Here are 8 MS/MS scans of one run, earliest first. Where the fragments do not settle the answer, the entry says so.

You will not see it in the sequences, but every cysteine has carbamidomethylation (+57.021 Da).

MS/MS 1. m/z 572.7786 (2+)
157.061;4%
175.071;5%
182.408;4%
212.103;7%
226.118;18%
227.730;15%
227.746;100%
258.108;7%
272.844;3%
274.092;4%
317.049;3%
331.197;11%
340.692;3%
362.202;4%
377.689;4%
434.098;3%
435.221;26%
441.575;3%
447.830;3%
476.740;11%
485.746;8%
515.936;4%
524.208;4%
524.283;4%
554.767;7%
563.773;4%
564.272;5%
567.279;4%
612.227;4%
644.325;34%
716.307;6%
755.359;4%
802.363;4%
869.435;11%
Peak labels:
- 331.20: y3
- 644.33: y6
- 869.44: y8
- 435.22: y8^2+
- 485.75: y9^2+
- 175.07: b2
- 755.36: y7-NH3
- 377.69: y7-H2O^2+
- 476.74: y9-H2O^2+
- 157.06: b2-H2O
- 258.11: b3-H2O
- 563.77: p-H2O^2+
- 564.27: p-H2O^2+ isotope
Candidates:
* SSTPQPSEPSK - probable
Theoretical neutral mass: 1143.5408 Da
Mass error: +1.6 ppm
Matched intensity: 40%
Measured neutral mass: 1143.543 Da

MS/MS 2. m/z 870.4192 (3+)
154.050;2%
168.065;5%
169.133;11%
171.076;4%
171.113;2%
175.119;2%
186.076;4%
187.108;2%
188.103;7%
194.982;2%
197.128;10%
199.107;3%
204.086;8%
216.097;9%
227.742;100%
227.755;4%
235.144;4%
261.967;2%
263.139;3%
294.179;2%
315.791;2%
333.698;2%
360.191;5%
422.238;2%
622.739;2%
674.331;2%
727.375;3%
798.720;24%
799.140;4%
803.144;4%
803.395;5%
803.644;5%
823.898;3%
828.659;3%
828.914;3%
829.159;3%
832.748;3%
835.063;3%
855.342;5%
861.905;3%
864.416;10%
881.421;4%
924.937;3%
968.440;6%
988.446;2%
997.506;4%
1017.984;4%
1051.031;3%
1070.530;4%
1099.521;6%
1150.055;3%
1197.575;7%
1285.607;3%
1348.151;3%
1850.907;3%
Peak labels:
- 294.18: y2
- 422.24: y4
- 727.38: y7
- 997.51: y10
- 881.42: y16^2+
- 924.94: y17^2+
- 1017.98: y19^2+
- 1099.52: y20^2+
- 1197.58: y22^2+
- 798.72: y22^3+
- 216.10: b2
- 188.10: a2
- 864.42: p-H2O^3+
- 360.19: PVY internal
Candidates:
* NTPVYVSSPTWENHNGVFSAAGFK - probable
Theoretical neutral mass: 2608.2347 Da
Mass error: +0.4 ppm
Matched intensity: 27%
Measured neutral mass: 2608.236 Da

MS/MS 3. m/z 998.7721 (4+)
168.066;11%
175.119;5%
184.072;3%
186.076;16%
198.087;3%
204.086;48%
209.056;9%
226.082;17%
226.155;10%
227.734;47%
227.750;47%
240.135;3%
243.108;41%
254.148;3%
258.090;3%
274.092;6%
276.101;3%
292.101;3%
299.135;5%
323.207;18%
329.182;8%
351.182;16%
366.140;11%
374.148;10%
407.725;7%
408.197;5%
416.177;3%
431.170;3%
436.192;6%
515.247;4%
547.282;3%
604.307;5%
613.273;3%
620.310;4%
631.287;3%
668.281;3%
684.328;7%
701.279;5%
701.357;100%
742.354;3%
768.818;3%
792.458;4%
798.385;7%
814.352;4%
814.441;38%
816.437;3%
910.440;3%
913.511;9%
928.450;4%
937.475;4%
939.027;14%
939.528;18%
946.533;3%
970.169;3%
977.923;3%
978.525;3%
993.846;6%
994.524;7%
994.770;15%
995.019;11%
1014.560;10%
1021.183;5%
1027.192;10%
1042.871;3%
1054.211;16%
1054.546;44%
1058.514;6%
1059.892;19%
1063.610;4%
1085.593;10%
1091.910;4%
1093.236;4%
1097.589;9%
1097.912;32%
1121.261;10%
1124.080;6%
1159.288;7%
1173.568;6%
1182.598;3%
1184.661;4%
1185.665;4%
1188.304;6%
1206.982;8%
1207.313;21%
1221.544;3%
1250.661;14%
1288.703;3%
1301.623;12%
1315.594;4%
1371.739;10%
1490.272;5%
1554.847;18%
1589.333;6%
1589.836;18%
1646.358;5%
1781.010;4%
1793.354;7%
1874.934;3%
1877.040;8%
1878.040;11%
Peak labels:
- 175.12: y1
- 547.28: y5
- 604.31: y6
- 701.36: y7
- 351.18: y7^2+
- 814.44: y8
- 407.73: y8^2+
- 913.51: y9
- 1014.56: y10
- 1085.59: y11
- 1184.66: y12
- 1554.85: y16
- 1877.04: y19
- 939.03: y19^2+
- 1371.74: y27^2+
- 1589.33: y31^2+
- 1059.89: y31^3+
- 1097.59: y32^3+
- 1121.26: y33^3+
- 1206.98: y36^3+
- 1250.66: y37^3+
- 243.11: b2
- 374.15: b3
- 431.17: b4
- 631.29: b6
- 1058.51: b20^2+
- 1027.19: b30^3+
- 1646.36: b32^2+
- 1097.91: b32^3+
- 684.33: y7-NH3
- 226.08: b2-NH3
- 613.27: b6-H2O
- 798.39: b8-NH3
- 994.52: p-NH3^4+
- 226.16: PK internal
- 258.09: MGS-H2O internal
- 276.10: MGS internal
- 299.14: PNS internal
- 323.21: PPK internal
- 329.18: GSLA internal
- 436.19: PNSH internal
- 939.53: y19^2+ isotope
- 994.77: p-NH3^4+ isotope
- 995.02: p-NH3^4+ 2nd isotope
- 1185.67: y12 isotope
- 1207.31: y36^3+ isotope
- 1589.84: y31^2+ isotope
- 1878.04: y19 isotope
Candidates:
* NQMGSLAIPNSHPAINENVQPPKPSSVVATVLPGPSSTR - probable
Theoretical neutral mass: 3991.0585 Da
Mass error: +0.2 ppm
Matched intensity: 59%
Measured neutral mass: 3991.059 Da

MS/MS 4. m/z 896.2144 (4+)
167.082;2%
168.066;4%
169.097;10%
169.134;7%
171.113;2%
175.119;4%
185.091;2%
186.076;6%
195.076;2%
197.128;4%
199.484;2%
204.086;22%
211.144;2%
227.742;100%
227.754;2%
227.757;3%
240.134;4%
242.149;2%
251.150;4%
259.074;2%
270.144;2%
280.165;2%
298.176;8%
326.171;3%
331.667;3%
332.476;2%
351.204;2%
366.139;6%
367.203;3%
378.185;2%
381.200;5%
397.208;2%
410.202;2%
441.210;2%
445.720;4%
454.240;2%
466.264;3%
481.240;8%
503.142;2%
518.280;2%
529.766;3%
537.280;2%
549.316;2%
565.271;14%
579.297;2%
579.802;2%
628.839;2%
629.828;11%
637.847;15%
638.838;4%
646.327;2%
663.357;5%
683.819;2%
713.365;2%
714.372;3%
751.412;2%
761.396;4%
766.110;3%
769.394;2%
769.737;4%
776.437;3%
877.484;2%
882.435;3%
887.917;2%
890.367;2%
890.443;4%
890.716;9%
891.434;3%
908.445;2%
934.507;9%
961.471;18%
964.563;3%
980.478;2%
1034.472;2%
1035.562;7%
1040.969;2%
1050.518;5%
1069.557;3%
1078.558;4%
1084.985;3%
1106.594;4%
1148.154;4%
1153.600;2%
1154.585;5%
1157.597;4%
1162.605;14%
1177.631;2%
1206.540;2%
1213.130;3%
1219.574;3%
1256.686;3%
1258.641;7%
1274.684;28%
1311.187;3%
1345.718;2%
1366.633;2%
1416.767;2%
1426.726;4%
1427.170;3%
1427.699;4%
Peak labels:
- 175.12: y1
- 549.32: y5
- 663.36: y6
- 776.44: y7
- 877.48: y8
- 934.51: y9
- 1035.56: y10
- 518.28: y10^2+
- 1106.59: y11
- 1177.63: y12
- 1274.68: y13
- 637.85: y13^2+
- 1345.72: y14
- 1416.77: y15
- 1078.56: y22^2+
- 1162.61: y24^2+
- 1213.13: y25^2+
- 1311.19: y27^2+
- 251.15: b2
- 565.27: b5
- 331.67: b6^2+
- 761.40: b7
- 381.20: b7^2+
- 890.44: b8
- 445.72: b8^2+
- 961.47: b9
- 481.24: b9^2+
- 529.77: b10^2+
- 1157.60: b11
- 579.30: b11^2+
- 1258.64: b12
- 629.83: b12^2+
- 1426.73: b14
- 1154.59: b23^2+
- 646.33: y6-NH3
- 1256.69: y13-H2O
- 628.84: y13-H2O^2+
- 1069.56: y22-H2O^2+
- 1153.60: y24-H2O^2+
- 537.28: a5
- 167.08: PS-H2O internal
- 169.10: AP internal
- 169.13: PV-CO internal
- 171.11: GL internal
- 185.09: PS internal
- 197.13: PV internal
- 240.13: AAP internal
- 270.14: TPA internal
- 280.17: PVT-H2O internal
- 298.18: PVT internal
- 326.17: PVE internal
- 397.21: PVEA internal
- 441.21: PSQQ internal
- 466.26: PVTPA internal
- 579.80: b11^2+ isotope
Candidates:
* HLEGQPVEAPVTPAPSQQGLEAAPAATGTLNFGGIR - secure
Theoretical neutral mass: 3580.8274 Da
Mass error: +0.3 ppm
Matched intensity: 53%
Measured neutral mass: 3580.828 Da

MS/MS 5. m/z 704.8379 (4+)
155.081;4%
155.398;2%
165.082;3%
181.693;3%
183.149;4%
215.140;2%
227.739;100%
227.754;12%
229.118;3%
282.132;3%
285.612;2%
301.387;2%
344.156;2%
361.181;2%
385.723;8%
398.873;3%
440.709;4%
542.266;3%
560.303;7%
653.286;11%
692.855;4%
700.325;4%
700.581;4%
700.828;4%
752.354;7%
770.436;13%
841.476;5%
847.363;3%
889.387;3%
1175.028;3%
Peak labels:
- 560.30: y5
- 770.44: y7
- 385.72: y7^2+
- 841.48: y8
- 229.12: b2
- 700.58: p-NH3^4+
- 700.83: p-NH3^4+ isotope
Candidates:
* VEGDTCSLNEFTITGSTYAPIGEVQK - uncertain
Measured neutral mass: 2815.322 Da

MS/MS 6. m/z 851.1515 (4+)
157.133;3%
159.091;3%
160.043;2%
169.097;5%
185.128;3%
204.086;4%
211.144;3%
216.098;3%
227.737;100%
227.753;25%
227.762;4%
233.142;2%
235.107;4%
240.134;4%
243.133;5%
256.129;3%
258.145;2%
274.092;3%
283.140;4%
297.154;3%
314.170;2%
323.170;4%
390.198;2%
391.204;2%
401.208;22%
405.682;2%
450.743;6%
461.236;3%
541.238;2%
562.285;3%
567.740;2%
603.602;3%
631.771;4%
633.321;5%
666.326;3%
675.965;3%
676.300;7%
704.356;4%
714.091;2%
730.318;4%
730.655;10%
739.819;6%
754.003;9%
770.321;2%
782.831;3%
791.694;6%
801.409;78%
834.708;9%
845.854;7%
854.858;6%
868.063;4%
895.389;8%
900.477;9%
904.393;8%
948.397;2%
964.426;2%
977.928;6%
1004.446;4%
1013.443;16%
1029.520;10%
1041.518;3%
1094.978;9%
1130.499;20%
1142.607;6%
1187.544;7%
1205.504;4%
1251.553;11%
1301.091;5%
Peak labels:
- 390.20: y4
- 461.24: y5
- 562.29: y6
- 633.32: y7
- 704.36: y8
- 801.41: y9
- 401.21: y9^2+
- 900.48: y10
- 450.74: y10^2+
- 1029.52: y11
- 1142.61: y12
- 948.40: b9
- 567.74: b10^2+
- 1205.50: b11
- 631.77: b12^2+
- 782.83: b15^2+
- 854.86: b17^2+
- 904.39: b18^2+
- 977.93: b19^2+
- 1013.44: b20^2+
- 675.97: b20^3+
- 1094.98: b21^2+
- 730.32: b21^3+
- 1130.50: b22^2+
- 754.00: b22^3+
- 791.69: b23^3+
- 1251.55: b24^2+
- 834.71: b24^3+
- 1301.09: b25^2+
- 258.15: y2-H2O
- 204.09: b4-H2O^2+
- 845.85: b17-H2O^2+
- 895.39: b18-H2O^2+
- 1004.45: b20-H2O^2+
- 157.13: AL-CO internal
- 169.10: PA internal
- 185.13: AL internal
- 216.10: TN internal
- 235.11: AY internal
- 240.13: PAA internal
- 243.13: LE internal
- 256.13: GPT internal
- 314.17: ALE internal
- 159.09: imm(W)
- 730.66: b21^3+ isotope
Candidates:
* DATHHGPTMWAGTNSGSVFAYALEVPAATAGGEK - secure
Theoretical neutral mass: 3400.5783 Da
Mass error: -0.4 ppm
Matched intensity: 64%
Measured neutral mass: 3400.577 Da

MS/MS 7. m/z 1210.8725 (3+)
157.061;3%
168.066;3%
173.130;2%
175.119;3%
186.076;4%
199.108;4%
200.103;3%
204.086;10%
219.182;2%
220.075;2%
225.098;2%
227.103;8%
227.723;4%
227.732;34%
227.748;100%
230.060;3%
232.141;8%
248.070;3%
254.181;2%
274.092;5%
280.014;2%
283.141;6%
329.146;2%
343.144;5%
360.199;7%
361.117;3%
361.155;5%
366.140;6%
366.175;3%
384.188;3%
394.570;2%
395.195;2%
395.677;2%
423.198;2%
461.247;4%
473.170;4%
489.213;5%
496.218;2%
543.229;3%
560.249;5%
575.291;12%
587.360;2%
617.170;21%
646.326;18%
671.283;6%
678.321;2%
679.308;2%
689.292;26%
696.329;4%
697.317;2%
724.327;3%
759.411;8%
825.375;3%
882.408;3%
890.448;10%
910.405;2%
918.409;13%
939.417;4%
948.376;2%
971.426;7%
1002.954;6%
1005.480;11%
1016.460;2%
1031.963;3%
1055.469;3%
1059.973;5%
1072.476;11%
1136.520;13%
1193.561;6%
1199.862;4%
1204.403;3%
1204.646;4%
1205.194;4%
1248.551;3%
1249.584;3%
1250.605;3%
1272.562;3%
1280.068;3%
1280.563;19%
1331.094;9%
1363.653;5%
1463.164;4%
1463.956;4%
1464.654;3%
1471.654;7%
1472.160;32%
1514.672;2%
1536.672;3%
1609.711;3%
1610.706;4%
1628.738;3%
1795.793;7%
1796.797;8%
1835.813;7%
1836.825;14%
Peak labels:
- 175.12: y1
- 232.14: y2
- 360.20: y3
- 461.25: y4
- 575.29: y5
- 646.33: y6
- 759.41: y7
- 890.45: y8
- 1005.48: y9
- 1136.52: y10
- 1363.65: y12
- 1609.71: y14
- 1835.81: y16
- 918.41: y16^2+
- 1280.07: y24^2+
- 1471.65: y28^2+
- 248.07: b2
- 361.16: b3
- 489.21: b4
- 560.25: b5
- 689.29: b6
- 971.43: b9
- 1072.48: b10
- 1795.79: b18
- 230.06: b2-H2O
- 343.14: b3-H2O
- 543.23: b5-NH3
- 671.28: b6-H2O
- 1280.56: b12-H2O
- 220.08: a2
- 1205.19: p-NH3^3+
- 283.14: PGQ internal
- 329.15: QAE internal
- 361.12: MDN internal
- 384.19: PGQT internal
- 395.20: PAPE internal
- 473.17: PEMD internal
- 1610.71: y14 isotope
- 1796.80: b18 isotope
- 1836.83: y16 isotope
Candidates:
* CSLQAEPGQTPESQGGPAPEMDNLMDMLANTQGR - secure
Theoretical neutral mass: 3629.5855 Da
Mass error: +2.8 ppm
Matched intensity: 44%
Measured neutral mass: 3629.596 Da

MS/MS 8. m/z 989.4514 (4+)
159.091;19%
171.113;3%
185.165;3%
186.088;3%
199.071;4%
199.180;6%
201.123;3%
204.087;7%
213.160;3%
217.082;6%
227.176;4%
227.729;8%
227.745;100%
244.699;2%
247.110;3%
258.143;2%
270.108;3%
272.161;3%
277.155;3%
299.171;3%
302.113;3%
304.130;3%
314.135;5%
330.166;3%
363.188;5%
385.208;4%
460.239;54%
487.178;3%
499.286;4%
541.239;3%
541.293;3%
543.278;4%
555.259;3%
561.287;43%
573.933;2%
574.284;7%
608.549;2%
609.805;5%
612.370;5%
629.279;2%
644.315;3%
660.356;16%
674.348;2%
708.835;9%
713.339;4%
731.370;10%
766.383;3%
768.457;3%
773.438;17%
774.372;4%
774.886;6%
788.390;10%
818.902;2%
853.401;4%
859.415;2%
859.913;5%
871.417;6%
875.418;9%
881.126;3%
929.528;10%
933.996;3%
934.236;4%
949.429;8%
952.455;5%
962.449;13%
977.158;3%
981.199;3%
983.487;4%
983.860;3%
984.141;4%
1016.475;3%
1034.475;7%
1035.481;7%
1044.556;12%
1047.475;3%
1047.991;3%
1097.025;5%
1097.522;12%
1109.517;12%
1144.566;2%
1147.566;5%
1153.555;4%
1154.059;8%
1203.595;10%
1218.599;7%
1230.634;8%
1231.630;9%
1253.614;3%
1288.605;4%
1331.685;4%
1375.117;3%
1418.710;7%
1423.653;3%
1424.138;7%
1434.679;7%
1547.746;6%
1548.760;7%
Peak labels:
- 674.35: y6
- 731.37: y7
- 788.39: y8
- 875.42: y9
- 962.45: y10
- 1109.52: y11
- 555.26: y11^2+
- 272.16: b3
- 499.29: b5
- 612.37: b6
- 768.46: b8
- 1423.65: b26^2+
Candidates:
* TGLQVIGVIENMSGFACPHCAECTNVFSSGGGEELAR - probable
Theoretical neutral mass: 3953.7805 Da
Mass error: -1.0 ppm
Matched intensity: 11%
Measured neutral mass: 3953.776 Da
Apparently also in the isolation window: ILGQEGDASYLASEISTWDGVIVTPSEK (3+, m/z 989.16): b2 227.18, y3 363.19, y4 460.24, b5 541.29, y5 561.29, y6 660.36, b7 713.34, y7 773.44, b9 871.42, y9 929.53, b10 1034.48, y10 1044.56, b11 1147.57, b12 1218.60, y11 1230.63, y12 1331.69, y13 1418.71, b14 1434.68, b15 1547.75

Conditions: The digesting enzyme was trypsin. Spectra were acquired by HCD fragmentation.